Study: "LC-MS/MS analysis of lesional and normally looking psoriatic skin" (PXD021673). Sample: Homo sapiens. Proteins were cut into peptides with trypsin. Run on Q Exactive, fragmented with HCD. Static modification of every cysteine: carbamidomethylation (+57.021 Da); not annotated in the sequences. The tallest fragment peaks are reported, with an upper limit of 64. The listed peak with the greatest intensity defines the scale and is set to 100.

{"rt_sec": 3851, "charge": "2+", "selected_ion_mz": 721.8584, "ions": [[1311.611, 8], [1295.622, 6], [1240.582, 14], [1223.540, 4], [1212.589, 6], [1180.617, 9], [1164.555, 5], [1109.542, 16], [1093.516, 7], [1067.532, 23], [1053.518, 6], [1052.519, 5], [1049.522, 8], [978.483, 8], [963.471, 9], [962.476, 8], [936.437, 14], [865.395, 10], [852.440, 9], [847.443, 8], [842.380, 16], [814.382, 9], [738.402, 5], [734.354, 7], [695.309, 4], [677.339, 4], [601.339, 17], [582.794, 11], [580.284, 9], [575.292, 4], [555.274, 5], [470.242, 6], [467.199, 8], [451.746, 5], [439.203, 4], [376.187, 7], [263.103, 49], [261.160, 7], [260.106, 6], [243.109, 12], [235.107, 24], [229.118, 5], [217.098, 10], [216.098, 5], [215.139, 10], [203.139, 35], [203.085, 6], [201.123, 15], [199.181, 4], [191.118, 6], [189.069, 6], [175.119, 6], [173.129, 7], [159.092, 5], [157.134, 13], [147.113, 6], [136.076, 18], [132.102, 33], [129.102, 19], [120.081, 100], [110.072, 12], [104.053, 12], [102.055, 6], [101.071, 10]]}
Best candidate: FDLSQNHPLGMAI (0.99)
PTMs: none; Calculated mass: 1441.7024 Da; Explained intensity: 70%; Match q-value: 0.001; Source protein: Fatty acid synthase (FASN, P49327); Protein positions: 1772-1784; Species: Homo sapiens; Residues whose order the peaks leave open: F1-D2, S4-Q5, P8-L9
Ions assigned:
101.07	Q immonium
104.05	M immonium
110.07	H immonium
120.08	F immonium
132.10	y1
173.13	int(LS-CO)
189.07	int(GM)
201.12	int(LS)
203.09	int(MA)
203.14	y2
216.10	int(SQ)
229.12	int(DL)
235.11	a2
243.11	int(QN)
260.11	int(GMA)
263.10	b2
376.19	b3
467.20	int(SQNH)
470.24	int(PLGMA)
555.27	b10^2
601.34	y6
738.40	y7
814.38	a7
842.38	b7
852.44	y8
963.47	y9-NH3
1049.52	y10-H2O
1052.52	b9
1053.52	b9+i
1067.53	y10
1109.54	b10
1180.62	y11
1212.59	a11
1240.58	b11
1311.61	b12